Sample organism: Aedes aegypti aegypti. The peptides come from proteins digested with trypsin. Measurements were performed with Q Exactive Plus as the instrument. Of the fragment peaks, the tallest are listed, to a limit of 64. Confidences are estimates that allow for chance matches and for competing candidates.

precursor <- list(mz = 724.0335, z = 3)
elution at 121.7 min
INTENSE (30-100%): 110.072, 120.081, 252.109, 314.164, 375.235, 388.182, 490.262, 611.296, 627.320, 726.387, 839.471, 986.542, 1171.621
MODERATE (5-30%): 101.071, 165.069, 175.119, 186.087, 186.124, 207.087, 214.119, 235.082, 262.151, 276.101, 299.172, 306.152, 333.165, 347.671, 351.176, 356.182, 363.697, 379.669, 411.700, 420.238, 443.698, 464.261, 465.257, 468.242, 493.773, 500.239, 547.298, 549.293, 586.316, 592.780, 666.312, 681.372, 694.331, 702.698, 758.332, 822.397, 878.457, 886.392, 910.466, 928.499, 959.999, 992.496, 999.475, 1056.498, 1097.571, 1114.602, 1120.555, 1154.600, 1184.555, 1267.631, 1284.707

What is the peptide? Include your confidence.
HNVLM[Oxidation]M[Oxidation]QLGQFLVHDISR
Certainty: very strong, 99%

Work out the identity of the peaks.
imm(Q) 101.071; imm(H) 110.072; imm(F) 120.081; y1 175.119; int. GQ 186.087; int. NV-CO 186.124; int. NV 214.119; b2-NH3 235.082; b2 252.109; y2 262.151; int. M[Oxidation]Q 276.101; int. QLG 299.172; b5++ 306.152; y5++ 314.164; b3-H2O 333.165; b3 351.176; y6++ 363.697; y3 375.235; b6++ 379.669; y7++ 420.238; b7++ 443.698; b4 464.261; y4 490.262; y8++ 493.773; b8++ 500.239; b5-CH4SO 547.298; y9-NH3++ 549.293; y10++ 586.316; b10++ 592.780; b5 611.296; y5 627.320; b11++ 666.312; b6-CH4SO 694.331; precursor-CH4SO+++ 702.698; y6 726.387; b6 758.332; b7-CH4SO 822.397; y7 839.471; y15-CH4SO++ 878.457; b7 886.392; y15++ 910.466; y16++ 959.999; y8 986.542; b9-CH4SO 992.496; b8 999.475; b9 1056.498; y9-NH3 1097.571; y9 1114.602; b10-CH4SO 1120.555; y10-NH3 1154.600; y10 1171.621; b10 1184.555; b11-CH4SO 1267.631; y11 1284.707

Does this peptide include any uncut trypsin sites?
None present.